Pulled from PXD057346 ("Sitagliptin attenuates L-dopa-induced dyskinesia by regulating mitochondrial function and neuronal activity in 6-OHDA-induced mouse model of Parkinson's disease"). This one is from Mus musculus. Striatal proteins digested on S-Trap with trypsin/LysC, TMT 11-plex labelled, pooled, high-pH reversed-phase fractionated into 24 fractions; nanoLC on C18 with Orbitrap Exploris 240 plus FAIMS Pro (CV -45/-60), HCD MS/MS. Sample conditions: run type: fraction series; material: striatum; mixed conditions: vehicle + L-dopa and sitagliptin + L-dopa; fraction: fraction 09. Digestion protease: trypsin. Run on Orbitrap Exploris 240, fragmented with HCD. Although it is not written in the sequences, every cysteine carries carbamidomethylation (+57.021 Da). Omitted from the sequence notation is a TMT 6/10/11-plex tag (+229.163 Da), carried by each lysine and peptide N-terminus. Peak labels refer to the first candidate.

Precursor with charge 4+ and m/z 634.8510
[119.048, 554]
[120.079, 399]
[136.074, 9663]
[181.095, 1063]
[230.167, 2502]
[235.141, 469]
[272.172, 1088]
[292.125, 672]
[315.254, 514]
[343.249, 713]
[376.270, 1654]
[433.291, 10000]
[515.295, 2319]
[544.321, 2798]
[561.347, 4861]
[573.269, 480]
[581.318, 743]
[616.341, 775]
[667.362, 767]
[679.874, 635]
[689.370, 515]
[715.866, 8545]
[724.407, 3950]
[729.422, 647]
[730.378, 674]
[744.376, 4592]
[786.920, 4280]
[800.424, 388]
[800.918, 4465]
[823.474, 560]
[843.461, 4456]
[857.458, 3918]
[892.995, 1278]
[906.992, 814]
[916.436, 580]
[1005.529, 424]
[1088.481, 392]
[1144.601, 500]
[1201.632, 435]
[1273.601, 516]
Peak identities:
433.291: y2
136.074: immonium Y
715.866: b11 2+
561.347: y3
744.376: b12 2+
800.918: b13 2+
724.407: y4
857.458: b14 2+
544.321: y3-NH3
230.167: cleaved tag
515.295: b3
376.270: y1
906.992: b15 2+
616.341: b4
581.318: b8 2+
343.249: b1
292.125: YQ internal
729.422: b5
679.874: y11-NH3 2+
823.474: y5
315.254: a1
1144.601: b8-NH3
1201.632: b9-NH3
1005.529: b7
120.079: immonium F
First choice: IGDTIEFRGPN(+0.98)GLLVYQGK, 0.95
PTMs: deamidation on N11
Formula: C110[13C]8H188N26[15N]2O33
Monoisotopic mass: 2535.4103 Da
Error: -13.9 ppm
Intensity explained: 79%
Bond coverage: 14 of 18
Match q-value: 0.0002
Protein: NADH-cytochrome b5 reductase 3 (Cyb5r3, Q9DCN2)
Residues whose order the peaks leave open: G2-D3, E6-F7, G9-N11